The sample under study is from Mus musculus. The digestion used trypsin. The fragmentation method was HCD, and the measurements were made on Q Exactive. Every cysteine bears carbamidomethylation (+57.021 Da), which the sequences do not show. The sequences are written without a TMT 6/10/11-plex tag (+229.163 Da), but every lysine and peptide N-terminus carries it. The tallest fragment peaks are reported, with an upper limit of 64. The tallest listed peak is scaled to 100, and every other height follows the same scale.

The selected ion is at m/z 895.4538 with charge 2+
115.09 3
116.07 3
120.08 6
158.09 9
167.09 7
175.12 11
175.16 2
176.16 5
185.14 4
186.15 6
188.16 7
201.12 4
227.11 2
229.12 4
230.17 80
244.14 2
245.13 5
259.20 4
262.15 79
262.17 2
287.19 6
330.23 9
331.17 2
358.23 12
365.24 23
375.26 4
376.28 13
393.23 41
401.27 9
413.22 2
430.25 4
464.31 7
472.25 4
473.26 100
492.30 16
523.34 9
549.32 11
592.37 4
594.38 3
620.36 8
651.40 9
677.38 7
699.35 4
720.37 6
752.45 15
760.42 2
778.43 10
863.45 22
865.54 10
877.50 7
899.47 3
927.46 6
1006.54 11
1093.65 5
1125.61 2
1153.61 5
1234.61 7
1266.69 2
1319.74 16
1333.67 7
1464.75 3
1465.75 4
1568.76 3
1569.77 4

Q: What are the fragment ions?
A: 175.12 = y1 | 262.15 = y2 | 393.23 = b1 | 492.30 = b2 | 549.32 = b3 | 620.36 = b4 | 677.38 = b5 | 778.43 = b6 | 877.50 = b7 | 1006.54 = b8 | 1153.61 = b9 | 1266.69 = b10 | 158.09 = y1-NH3 | 244.14 = y2-H2O | 245.13 = y2-NH3 | 720.37 = y6-CH4SO | 1234.61 = y12-CH4SO | 1333.67 = y13-CH4SO | 760.42 = b6-H2O | 365.24 = a1 | 464.31 = a2 | 592.37 = a4 | 1125.61 = a9 | 863.45 = prec-CH4SO++ | 120.08 = Imm-F | 230.17 = tag ion

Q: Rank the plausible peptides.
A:
- YVGAGTVEFIM(+15.99)DSR | 99%

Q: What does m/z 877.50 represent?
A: m/z 877.50 is identified as b7, representing the first 7 residues (YVGAGTV), charge 1+.

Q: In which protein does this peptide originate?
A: Methylcrotonoyl-CoA carboxylase subunit alpha, mitochondrial (Mccc1, Q99MR8), residues 311 to 324.

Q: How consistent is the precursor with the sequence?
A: We calculate m/z 895.4532, so the error is +0.6 ppm.

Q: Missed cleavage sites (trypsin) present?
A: It has none.